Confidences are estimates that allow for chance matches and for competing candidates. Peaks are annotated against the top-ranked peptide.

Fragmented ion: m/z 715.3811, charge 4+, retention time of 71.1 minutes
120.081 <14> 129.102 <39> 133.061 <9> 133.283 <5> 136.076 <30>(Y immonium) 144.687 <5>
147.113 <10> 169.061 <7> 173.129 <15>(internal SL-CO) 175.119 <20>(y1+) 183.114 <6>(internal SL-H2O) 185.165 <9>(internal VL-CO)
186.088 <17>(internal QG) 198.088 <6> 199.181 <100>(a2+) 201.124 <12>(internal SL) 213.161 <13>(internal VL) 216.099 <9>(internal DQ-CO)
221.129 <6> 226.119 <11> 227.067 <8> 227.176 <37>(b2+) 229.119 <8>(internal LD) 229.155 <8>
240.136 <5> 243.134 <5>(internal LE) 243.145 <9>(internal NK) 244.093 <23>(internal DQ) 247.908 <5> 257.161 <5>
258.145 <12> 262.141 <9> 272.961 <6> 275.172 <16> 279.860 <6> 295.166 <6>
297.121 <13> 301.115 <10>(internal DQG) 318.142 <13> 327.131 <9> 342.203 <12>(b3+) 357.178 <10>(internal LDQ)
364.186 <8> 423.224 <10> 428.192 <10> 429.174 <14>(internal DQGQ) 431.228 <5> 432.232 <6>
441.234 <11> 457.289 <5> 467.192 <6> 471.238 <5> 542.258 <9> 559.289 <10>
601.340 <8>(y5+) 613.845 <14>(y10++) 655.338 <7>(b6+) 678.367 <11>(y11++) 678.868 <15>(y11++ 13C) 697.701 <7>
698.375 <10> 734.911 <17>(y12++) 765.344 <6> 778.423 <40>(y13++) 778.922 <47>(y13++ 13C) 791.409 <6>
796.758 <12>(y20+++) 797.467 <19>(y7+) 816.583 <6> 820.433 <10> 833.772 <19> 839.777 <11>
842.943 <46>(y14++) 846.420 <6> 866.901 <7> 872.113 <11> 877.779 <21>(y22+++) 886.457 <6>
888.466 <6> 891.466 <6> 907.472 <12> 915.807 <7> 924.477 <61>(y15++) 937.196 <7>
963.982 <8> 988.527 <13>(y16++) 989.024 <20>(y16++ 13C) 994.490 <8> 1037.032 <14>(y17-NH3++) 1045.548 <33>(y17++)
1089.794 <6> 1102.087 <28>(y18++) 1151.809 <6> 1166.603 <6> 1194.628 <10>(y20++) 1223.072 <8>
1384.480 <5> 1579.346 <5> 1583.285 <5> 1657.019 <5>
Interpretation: LLDQGQLNKYESLELC(cam)RPVLQQGR picked at isotope +1 (0.90)
Backbone bonds with an ion: 15 of 23; Protein: Clathrin heavy chain 1 (CLTC, Q00610); Protein's organism: Homo sapiens; Precursor neutral mass: 2857.495 Da (M+1 peak); Residues the ladder does not order: G5-Q6, L15-R17, P18-V19, L20-G23

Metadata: Organism: Homo sapiens. The sample: clinical group: histologically normal; time: fetal; material: liver; extract: basic reversed-phase peptide fractionation; method: basic reversed-phase fractionation, LTQ Orbitrap Elite; fraction: 15. The data were collected using HCD fragmentation.